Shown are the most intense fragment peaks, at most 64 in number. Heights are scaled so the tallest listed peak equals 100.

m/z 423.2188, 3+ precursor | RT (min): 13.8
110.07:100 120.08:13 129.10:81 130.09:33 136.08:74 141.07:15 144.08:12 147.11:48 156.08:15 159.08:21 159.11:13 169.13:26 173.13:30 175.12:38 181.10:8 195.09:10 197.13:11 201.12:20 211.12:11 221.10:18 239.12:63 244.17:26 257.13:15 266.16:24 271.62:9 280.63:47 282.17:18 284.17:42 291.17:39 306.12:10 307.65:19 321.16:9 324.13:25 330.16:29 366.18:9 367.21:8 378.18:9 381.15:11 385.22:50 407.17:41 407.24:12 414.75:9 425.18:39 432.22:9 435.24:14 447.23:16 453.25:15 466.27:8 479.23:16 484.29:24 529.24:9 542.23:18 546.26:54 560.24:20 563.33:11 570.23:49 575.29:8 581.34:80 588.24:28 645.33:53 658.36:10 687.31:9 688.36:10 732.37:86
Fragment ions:
H immonium 110.07
y1-H2O 129.10
y5 581.34
Y immonium 136.08
internal HT 239.12
y3 385.22
b5-H2O 570.23
y1 147.11
y2 284.17
b4-H2O 407.17
y5++ 291.17
b4 425.18
y1-NH3 130.09
internal VT-CO 173.13
b5 588.24
internal VP-CO 169.13
b3 324.13
y2-H2O 266.16
y4 484.29
a2 159.08
a5 560.24
internal VT 201.12
internal HT-H2O 221.10
y5-H2O++ 282.17
internal PVTH 435.24
internal VP 197.13
y5-H2O 563.33
internal HT-CO 211.12
b3-H2O 306.12
b6 687.31
y3-H2O 367.21
y4-H2O 466.27
Ranked matches:
1. GEHTYVPVTHK, 0.99
Modified residues: none
Mass error: -0.9 ppm
Intensity explained: 63%
Stretches of unproven order: G1-H3

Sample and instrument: Digestion: trypsin. Fragmentation used: HCD.